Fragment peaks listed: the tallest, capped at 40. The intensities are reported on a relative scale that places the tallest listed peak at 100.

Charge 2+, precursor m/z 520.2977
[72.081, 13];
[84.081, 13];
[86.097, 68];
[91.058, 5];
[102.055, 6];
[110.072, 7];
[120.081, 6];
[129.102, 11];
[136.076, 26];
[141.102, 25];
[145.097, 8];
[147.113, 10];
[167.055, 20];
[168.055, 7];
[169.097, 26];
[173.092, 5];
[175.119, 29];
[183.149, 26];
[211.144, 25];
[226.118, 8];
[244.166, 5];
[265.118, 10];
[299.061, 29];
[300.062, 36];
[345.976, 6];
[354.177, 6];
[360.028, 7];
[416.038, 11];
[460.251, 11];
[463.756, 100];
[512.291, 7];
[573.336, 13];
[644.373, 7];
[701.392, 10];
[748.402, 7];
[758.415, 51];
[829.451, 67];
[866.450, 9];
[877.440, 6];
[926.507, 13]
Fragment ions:
  175.119 y1+ +R
  460.251 y4+ +AVD
  573.336 y5+ +L
  644.373 y6+ +A
  701.392 y7+ +G
  758.415 y8+ +G
  829.451 y9+ +A
  926.507 y10+ +P
  463.756 y10++
  211.144 b2+ +LP
  183.149 a2+
  141.102 PA-CO internal
  169.097 PA internal
  226.118 PAG internal
  354.177 PAGGA internal
  72.081 imm(V)
  86.097 imm(L/I)
Peptide candidates: {"LPAGGALAVDR": "very high, 99%"}
Mods: none
Calculated monoisotopic mass: 1038.5822 Da
Precursor mass error: -1.3 ppm
Share of listed intensity explained: 66%
Cleavages seen: 8 of 10
Source protein: Methylenetetrahydrofolate--tRNA-(uracil-5-)-methyltransferase TrmFO (trmFO, A1B9F0)
Position in protein: 88-98
Organism: Paracoccus denitrificans

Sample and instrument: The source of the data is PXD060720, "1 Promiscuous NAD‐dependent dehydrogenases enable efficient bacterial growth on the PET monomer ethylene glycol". Origin (species): Paracoccus denitrificans SD1. Conditions of this sample: material: cells. Enzyme: trypsin. Data were collected with HCD fragmentation on Orbitrap Exploris 480.